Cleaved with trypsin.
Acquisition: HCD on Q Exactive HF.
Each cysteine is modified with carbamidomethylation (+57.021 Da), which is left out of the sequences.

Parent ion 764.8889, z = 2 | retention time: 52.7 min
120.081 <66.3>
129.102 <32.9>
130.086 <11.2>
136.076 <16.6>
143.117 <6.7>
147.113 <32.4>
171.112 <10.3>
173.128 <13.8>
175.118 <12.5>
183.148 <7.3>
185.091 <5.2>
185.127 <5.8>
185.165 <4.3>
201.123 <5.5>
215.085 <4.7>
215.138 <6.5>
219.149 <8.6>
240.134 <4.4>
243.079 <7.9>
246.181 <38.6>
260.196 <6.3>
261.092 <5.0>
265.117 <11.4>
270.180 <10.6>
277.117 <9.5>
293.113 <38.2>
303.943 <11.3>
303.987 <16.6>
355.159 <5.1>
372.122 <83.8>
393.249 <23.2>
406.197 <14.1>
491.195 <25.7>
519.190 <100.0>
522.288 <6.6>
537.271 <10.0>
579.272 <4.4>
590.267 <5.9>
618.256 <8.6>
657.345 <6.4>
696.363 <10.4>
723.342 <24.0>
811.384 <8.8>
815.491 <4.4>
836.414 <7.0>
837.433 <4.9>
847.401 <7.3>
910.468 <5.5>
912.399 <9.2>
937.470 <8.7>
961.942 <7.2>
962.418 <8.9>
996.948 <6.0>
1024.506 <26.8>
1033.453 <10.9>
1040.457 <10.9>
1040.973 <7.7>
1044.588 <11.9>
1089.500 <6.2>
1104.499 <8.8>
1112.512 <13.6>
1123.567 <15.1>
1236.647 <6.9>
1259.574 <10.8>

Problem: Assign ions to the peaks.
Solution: 120.081 = immonium F | 136.076 = immonium Y | 175.118 = y1+ | 265.117 = a2+ | 293.113 = b2+ | 406.197 = b3+ | 537.271 = y5+ | 723.342 = y7+ | 836.414 = y8+ | 937.470 = y9+ | 1024.506 = y10+ | 1123.567 = y11+ | 1236.647 = y12+

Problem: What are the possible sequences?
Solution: YEIVSTLGEGTFGR
ID confidence: secure
Not ruled out: nothing close
Likely co-fragmented peptide: LANQAADYFGDAFK (2+), giving 147.113 = y1+ | 185.127 = b2+ | 847.401 = y7+ | 962.418 = y8+ | 1033.453 = y9+ | 1104.499 = y10+